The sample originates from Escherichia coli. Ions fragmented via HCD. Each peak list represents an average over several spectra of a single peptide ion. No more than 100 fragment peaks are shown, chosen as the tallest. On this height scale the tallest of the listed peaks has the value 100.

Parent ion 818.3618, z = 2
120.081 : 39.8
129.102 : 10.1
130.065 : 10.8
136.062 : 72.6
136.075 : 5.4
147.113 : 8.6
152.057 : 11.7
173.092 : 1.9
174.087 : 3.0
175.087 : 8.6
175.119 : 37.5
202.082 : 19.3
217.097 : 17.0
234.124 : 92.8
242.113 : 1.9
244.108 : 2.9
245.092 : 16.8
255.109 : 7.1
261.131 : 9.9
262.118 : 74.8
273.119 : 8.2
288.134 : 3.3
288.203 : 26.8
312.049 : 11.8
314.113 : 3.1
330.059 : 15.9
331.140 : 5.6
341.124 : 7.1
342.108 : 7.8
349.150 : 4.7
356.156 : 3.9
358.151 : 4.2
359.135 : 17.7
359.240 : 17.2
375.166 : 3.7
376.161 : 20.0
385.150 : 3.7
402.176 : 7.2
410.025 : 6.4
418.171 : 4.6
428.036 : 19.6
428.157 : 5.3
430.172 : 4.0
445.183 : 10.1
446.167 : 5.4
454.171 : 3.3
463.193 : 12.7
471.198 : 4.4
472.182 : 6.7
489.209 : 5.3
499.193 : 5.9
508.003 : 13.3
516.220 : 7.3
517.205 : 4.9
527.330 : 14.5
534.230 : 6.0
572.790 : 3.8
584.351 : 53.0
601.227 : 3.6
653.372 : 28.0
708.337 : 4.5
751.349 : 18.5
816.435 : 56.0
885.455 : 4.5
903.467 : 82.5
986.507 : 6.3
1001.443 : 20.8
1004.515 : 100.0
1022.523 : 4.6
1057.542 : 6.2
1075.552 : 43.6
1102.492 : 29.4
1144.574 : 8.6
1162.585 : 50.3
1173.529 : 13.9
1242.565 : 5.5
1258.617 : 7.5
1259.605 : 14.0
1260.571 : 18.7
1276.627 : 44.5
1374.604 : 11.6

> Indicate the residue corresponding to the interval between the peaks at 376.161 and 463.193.
The interval measures 87.032 and matches serine (S), residue mass 87.032.

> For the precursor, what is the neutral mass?
By the relation M = (m/z − 1.00728) × 2, M is 1634.709 Da.

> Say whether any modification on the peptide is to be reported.
Yes. On the peptide: phosphorylation on S9.

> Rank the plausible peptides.
- NFNSATSYS[Phospho]GPAAIR: high, 99%

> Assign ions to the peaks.
- 120.081: Imm-F
- 136.075: Imm-Y
- 173.092: internal-AT
- 174.087: internal-NS-CO
- 175.119: y1
- 202.082: internal-NS
- 234.124: a2
- 244.108: b2-H2O
- 245.092: b2-NH3
- 255.109: internal-NSA-H2O
- 262.118: b2
- 273.119: internal-NSA
- 288.203: y2
- 331.140: internal-FNS-H2O
- 349.150: internal-FNS
- 358.151: b3-H2O
- 359.135: b3-NH3
- 359.240: y3
- 376.161: b3
- 445.183: b4-H2O
- 446.167: b4-NH3
- 463.193: b4
- 516.220: b5-H2O
- 517.205: b5-NH3
- 527.330: y5
- 534.230: b5
- 584.351: y6
- 653.372: y7-H3PO4
- 751.349: y7
- 816.435: y8-H3PO4
- 903.467: y9-H3PO4
- 1001.443: y9
- 1004.515: y10-H3PO4
- 1075.552: y11-H3PO4
- 1102.492: y10
- 1162.585: y12-H3PO4
- 1173.529: y11
- 1260.571: y12
- 1276.627: y13-H3PO4
- 1374.604: y13